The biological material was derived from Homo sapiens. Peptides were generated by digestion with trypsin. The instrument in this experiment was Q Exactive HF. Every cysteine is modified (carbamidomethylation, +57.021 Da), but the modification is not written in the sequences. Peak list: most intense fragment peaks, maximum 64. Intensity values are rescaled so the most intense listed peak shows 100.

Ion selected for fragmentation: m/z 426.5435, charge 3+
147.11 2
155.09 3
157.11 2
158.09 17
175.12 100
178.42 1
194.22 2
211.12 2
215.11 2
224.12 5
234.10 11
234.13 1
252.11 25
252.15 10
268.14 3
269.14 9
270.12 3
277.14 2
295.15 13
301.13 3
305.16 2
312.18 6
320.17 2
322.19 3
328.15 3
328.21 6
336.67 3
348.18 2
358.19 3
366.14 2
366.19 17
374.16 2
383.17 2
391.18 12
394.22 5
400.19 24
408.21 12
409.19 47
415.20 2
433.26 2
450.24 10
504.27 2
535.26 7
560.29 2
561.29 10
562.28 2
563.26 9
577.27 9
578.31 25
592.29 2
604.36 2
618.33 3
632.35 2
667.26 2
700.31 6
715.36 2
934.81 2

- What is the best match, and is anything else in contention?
  1. QRDYHQQFR: 99%

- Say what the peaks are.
  y1: 175.12
y4: 578.31
b3: 400.19
y1-NH3: 158.09
y3: 450.24
b4: 563.26
a4: 535.26
b5: 700.31
y2: 322.19
YH internal: 301.13
b2-NH3: 268.14
y5^2: 358.19
b3-NH3: 383.17
y2-NH3: 305.16
y5: 715.36
y1-H2O: 157.11
y4-H2O: 560.29